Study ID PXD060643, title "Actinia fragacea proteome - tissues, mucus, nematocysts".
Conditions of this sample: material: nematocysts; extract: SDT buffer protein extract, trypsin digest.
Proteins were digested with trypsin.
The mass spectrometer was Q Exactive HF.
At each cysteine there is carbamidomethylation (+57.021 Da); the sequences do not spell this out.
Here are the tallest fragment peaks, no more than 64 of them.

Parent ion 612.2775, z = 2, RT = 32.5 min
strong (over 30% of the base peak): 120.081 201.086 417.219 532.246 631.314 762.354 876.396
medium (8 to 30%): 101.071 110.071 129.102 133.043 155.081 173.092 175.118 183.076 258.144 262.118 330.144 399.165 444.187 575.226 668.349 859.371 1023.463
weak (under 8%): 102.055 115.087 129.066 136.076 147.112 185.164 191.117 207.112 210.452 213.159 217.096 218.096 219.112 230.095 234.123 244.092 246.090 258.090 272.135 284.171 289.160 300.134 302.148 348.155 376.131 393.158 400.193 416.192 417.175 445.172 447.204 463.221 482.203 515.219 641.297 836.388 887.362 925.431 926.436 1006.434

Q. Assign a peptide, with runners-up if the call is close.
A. EAFNMVDQNR (0.99)

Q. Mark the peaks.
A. y1 175.118; y2 289.160; y3 417.219; y4 532.246; y5 631.314; y6 762.354; y7 876.396; y8 1023.463; b2 201.086; b3 348.155; y2-17 272.135; y3-17 400.193; y4-17 515.219; y7-17 859.371; y8-17 1006.434; b2-18 183.076; b3-18 330.144; b4-18 444.187; b4-17 445.172; b5-18 575.226; a1 102.055; a2 173.092; int AF-28 191.117; int NM-28 218.096; int AF 219.112; int FN-28 234.123; int DQ 244.092; int NM 246.090; int FN 262.118; int FNM 393.158; Imm-Q 101.071; Imm-F 120.081